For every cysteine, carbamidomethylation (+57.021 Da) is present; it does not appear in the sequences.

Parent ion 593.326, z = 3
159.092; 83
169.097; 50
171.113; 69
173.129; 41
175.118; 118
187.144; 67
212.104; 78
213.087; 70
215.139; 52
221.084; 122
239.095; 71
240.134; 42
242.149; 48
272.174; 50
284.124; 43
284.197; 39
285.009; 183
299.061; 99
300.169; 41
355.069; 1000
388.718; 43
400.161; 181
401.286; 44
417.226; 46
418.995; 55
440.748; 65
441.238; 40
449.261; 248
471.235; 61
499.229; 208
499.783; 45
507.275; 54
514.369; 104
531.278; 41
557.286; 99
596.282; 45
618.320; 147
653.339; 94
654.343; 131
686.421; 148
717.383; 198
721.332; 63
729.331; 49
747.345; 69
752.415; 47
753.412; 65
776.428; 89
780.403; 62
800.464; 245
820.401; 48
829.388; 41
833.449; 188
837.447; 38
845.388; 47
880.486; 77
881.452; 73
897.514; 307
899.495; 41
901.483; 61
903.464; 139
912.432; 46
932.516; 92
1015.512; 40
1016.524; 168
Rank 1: FDHVPLATPNGDILIR
How sure: 0.99
Chemical formula: C81H128N22O23
Calculated monoisotopic mass: 1776.9523 Da
Share of listed intensity explained: 31%
Backbone bonds with an ion: 10 of 15
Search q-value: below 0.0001
Residues whose order the peaks leave open: F1-H3, L6-A7, G11-D12
Explained peaks: y1 175.118, y3 401.286, y4 514.369, y6 686.421, y7 800.464, y8 897.514, y8++ 449.261, y9++ 499.783, b3 400.161, b4 499.229, b5 596.282, b7 780.403, b8 881.452, y8-NH3 880.486, y8-NH3++ 440.748, a4 471.235

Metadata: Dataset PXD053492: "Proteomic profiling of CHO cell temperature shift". Sampled organism(s): Cricetulus griseus. Sample details: strain: CHO-K1 (monoclonal antibody producing); material: cells; medium: SFM-II; treatment: 37 °C (no shift). Digestion of the proteins employed trypsin. Instrument: Orbitrap Eclipse (fragmentation by HCD).